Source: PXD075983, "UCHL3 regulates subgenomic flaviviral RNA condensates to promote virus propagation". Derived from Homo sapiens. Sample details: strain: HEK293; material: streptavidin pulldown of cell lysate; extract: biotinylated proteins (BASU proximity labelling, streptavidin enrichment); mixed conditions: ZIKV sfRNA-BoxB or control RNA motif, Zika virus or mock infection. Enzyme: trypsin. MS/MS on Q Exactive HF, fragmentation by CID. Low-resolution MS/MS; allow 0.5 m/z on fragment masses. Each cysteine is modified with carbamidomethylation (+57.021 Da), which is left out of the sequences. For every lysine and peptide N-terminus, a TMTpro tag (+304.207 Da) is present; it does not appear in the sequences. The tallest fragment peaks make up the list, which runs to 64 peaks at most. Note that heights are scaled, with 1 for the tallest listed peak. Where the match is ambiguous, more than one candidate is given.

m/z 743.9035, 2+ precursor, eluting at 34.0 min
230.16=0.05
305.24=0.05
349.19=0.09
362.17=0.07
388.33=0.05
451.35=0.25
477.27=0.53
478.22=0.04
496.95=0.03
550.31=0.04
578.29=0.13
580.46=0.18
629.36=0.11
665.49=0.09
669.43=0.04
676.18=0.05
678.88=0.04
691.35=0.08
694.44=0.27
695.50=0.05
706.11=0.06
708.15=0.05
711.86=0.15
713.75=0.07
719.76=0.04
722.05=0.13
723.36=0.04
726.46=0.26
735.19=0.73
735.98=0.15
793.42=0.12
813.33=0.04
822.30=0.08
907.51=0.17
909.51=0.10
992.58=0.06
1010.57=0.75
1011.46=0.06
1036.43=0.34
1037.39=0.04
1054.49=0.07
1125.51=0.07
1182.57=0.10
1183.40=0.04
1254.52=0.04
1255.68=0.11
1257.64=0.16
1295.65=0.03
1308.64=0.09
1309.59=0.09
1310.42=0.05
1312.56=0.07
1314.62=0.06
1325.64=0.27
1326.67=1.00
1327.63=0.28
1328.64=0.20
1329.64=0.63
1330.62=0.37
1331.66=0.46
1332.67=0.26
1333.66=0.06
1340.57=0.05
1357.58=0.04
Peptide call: GDTSQNEK (near certain)
Theoretical neutral mass: 1485.7920 Da
Precursor mass error: +0.3 ppm
Protein match: InaD-like protein (PATJ, Q8NI35)
Protein's organism: Homo sapiens
Measured neutral mass: 1485.792 Da
Order not shown by the fragments: none
Annotated peaks: 451.35 (y1) | 580.46 (y2) | 694.44 (y3) | 909.51 (y5) | 1010.57 (y6) | 1125.51 (y7) | 362.17 (b1) | 477.27 (b2) | 578.29 (b3) | 665.49 (b4) | 793.42 (b5) | 907.51 (b6) | 1036.43 (b7) | 992.58 (y6-H2O) | 550.31 (a3) | 735.19 (precursor-H2O++) | 478.22 (b2 13C) | 695.50 (y3 13C) | 1011.46 (y6 13C) | 1037.39 (b7 13C)